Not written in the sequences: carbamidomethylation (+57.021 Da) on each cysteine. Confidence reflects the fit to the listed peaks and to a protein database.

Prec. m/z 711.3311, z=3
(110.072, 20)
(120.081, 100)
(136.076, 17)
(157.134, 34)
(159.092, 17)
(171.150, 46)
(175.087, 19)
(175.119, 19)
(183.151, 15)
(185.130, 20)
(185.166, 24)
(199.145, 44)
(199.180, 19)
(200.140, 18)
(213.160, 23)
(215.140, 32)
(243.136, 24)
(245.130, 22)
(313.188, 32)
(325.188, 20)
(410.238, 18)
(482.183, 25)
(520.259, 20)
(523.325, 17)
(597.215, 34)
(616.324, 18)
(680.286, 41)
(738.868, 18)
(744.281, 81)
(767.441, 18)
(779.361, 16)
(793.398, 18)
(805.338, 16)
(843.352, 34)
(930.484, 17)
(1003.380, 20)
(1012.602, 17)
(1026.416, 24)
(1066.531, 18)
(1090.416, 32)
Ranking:
1) VVNPLPFFQSCVFDM(ox)CR	0.99
Calculated mass: 2130.9689 Da | Mass error: +1.2 ppm | Share of listed intensity explained: 62% | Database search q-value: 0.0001 | Protein match: Zonadhesin, like isoform X1 (zanl, A0AC58FX22) | Protein's organism: Danio rerio | Observed mass: 2130.971 Da | Order not fixed by the main ion series: P6-F7, F8-Q9, M15-C16
Interpreted peaks:
120.08 F immonium
171.15 a2
175.12 y1
199.15 b2
245.13 int PF
313.19 b3
325.19 int NPL
410.24 b4
482.18 y3
520.26 int PFFQ
523.33 b5
597.22 y4
680.29 y5-CH4SO
744.28 y5
767.44 b7
805.34 y12++
843.35 y6
1003.38 y7
1026.42 y8-CH4SO
1090.42 y8

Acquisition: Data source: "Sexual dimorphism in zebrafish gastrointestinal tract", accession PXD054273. The sample analysed here came from Danio rerio. Recorded for this sample: material: gastrointestinal tract. Protease for the digest: trypsin. Acquisition: HCD on Q Exactive HF.